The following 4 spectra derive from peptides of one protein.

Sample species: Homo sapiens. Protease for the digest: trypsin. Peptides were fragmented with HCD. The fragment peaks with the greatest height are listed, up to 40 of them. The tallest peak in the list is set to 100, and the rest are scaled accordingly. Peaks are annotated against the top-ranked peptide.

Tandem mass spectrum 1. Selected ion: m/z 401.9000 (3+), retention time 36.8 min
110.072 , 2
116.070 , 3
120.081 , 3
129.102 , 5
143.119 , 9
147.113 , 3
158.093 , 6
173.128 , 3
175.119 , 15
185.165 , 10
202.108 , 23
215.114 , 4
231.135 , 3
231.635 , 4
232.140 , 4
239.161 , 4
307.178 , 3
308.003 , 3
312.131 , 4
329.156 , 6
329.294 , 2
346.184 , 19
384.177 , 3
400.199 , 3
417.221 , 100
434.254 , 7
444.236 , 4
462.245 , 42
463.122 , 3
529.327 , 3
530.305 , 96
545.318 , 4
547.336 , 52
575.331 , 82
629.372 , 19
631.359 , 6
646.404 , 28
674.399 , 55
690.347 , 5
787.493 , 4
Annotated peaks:
mz,ion
120.081,imm. F
158.093,y1-NH3
175.119,y1
215.114,y2-NH3
232.140,y2
329.156,y3-NH3
346.184,y3
417.221,y4
434.254,a4
444.236,b4-H2O
462.245,b4
530.305,y5
547.336,a5
575.331,b5
629.372,y6
646.404,a6
674.399,b6
Sequence: RFASIVIANGR
Confidence in the match: probable
Competing matches: none close

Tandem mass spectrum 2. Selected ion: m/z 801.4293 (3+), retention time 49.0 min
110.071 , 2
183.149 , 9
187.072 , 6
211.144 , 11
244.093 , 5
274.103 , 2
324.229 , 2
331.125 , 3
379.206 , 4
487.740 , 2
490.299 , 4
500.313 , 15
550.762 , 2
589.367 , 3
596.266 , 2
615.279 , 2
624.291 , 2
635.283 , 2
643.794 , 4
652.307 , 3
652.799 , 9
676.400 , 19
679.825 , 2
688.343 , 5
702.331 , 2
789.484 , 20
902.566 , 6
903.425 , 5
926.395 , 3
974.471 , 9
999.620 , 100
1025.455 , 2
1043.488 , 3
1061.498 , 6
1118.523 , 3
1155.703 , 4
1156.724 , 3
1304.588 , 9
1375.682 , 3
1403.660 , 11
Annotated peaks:
mz,ion
110.071,imm. H
183.149,int. PL-CO
187.072,int. GQ[Deamidated]
211.144,int. PL
244.093,int. GQ[Deamidated]G
274.103,int. SGQ[Deamidated]
324.229,int. PLI
331.125,int. DSQ
379.206,b4
487.740,b10++
490.299,y4
500.313,y9++
550.762,b12-H2O++
589.367,y5
596.266,int. PPDSQA
615.279,b13-H2O++
624.291,b13++
643.794,b14-H2O++
652.799,b14++
676.400,y6
688.343,b7
702.331,b15++
789.484,y7
902.566,y8
903.425,b9
974.471,b10
999.620,y9
1043.488,b11-H2O
1061.498,b11
1118.523,b12
1155.703,y11
1304.588,b14
1403.660,b15
Sequence: AGLHPPDSQASGQ[Deamidated]GVPLISVTTLR
Confidence in the match: confident
Competing matches: none close

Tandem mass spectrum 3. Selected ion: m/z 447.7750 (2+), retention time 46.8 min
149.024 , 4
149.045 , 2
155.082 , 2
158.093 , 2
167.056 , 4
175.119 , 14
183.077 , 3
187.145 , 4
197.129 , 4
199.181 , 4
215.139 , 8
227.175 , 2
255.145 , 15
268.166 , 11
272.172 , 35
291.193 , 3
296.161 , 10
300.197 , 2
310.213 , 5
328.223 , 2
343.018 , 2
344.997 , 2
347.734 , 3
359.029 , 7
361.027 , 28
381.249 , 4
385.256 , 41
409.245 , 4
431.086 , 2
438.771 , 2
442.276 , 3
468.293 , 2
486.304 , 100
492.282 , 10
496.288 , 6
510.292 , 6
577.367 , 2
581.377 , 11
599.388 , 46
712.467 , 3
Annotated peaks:
mz,ion
155.082,a2
158.093,y1-NH3
175.119,y1
183.077,b2
187.145,int. LT-CO
197.129,int. LT-H2O
199.181,int. IL-CO
215.139,int. LT
227.175,int. IL
255.145,y2-NH3
268.166,a3
272.172,y2
291.193,y5-H2O++
296.161,b3
300.197,y5++
310.213,int. ILT-H2O
328.223,int. ILT
347.734,y6-H2O++
381.249,a4
385.256,y3
409.245,b4
438.771,precursor-H2O++
468.293,y4-H2O
486.304,y4
492.282,b5-H2O
510.292,b5
581.377,y5-H2O
599.388,y5
712.467,y6
Sequence: [Gln->pyro-Glu]-QAILTLPR
Confidence in the match: confident
Competing matches: none close

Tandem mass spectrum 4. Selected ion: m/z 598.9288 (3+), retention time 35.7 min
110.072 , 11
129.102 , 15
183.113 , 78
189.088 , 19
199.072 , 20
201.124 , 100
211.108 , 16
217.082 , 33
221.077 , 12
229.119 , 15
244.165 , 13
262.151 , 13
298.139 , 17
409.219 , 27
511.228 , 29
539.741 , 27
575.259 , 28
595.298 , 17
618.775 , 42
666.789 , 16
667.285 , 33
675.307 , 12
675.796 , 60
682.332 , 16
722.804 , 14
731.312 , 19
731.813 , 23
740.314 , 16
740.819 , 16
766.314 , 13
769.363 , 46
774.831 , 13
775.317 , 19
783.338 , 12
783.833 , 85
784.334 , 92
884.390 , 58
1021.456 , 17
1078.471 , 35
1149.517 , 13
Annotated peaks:
mz,ion
110.072,imm. H
189.088,int. SE-CO
199.072,int. SE-H2O
201.124,a2
211.108,b2-H2O
217.082,int. SE
229.119,b2
262.151,y2
298.139,b3-H2O
409.219,y3
511.228,y8++
539.741,y9++
575.259,y10++
595.298,y4
618.775,y11++
666.789,y12-H2O++
667.285,y12-NH3++
675.796,y12++
682.332,y5
731.312,y13-H2O++
731.813,y13-H2O++ 13C
740.314,y13++
740.819,y13++ 13C
769.363,y6
774.831,y14-H2O++
775.317,y14-NH3++
783.833,y14++
784.334,y14++ 13C
884.390,y7
1021.456,y8
1078.471,y9
1149.517,y10
Sequence: EVSENSAGHN[Deamidated]SSWFSR
Confidence in the match: confident
Competing matches: none close

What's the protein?
Cas scaffolding protein family member 4 (CASS4, Q9NQ75).

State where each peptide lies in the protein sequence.
QAILTLPR (153-160), AGLHPPDSQASGQGVPLISVTTLR (204-227), EVSENSAGHNSSWFSR (371-386), RFASIVIANGR (575-585).

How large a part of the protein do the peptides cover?
59 out of 786 residues (8%).